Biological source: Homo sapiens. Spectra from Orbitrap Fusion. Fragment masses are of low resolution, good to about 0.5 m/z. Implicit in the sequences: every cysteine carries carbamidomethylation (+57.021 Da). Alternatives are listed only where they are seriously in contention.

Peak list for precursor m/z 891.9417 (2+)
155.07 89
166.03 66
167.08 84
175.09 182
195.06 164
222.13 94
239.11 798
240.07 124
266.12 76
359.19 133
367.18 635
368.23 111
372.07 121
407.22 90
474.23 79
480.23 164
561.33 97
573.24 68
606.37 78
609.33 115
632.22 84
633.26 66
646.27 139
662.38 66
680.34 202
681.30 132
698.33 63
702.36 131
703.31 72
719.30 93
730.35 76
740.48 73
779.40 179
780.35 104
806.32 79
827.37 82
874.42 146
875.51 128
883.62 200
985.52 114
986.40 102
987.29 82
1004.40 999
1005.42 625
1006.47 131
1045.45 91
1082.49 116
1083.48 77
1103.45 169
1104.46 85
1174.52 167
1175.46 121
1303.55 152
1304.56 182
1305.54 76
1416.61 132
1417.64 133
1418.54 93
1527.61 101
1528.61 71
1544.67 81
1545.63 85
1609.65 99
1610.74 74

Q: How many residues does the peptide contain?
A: The peptide has 17 residues.

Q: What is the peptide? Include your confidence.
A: THQIEAVPTSSASDGFK(+8.01)
Estimated confidence: almost certain, 99%

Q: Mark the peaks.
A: 155.07: y1; 359.19: y3; 474.23: y4; 561.33: y5; 632.22: y6; 719.30: y7; 806.32: y8; 1004.40: y10; 1103.45: y11; 1174.52: y12; 1303.55: y13; 1416.61: y14; 1544.67: y15; 239.11: b2; 367.18: b3; 480.23: b4; 609.33: b5; 680.34: b6; 779.40: b7; 702.36: y7-NH3; 662.38: b6-H2O; 368.23: b3 13C; 703.31: y7-NH3 13C; 780.35: b7 13C; 1005.42: y10 13C; 1104.46: y11 13C; 1175.46: y12 13C; 1417.64: y14 13C; 1545.63: y15 13C

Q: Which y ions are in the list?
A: y1, y3, y4, y5, y6, y7, y8, y10, y11, y12, y13, y14 and y15.

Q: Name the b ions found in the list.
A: b2, b3, b4, b5, b6 and b7.

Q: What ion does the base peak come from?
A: The peak at m/z 1004.40 is y10: the last 10 residues (PTSSASDGFK), charge 1+.

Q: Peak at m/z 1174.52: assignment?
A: m/z 1174.52 is labelled y12, which refers to the last 12 residues (AVPTSSASDGFK), charge 1+.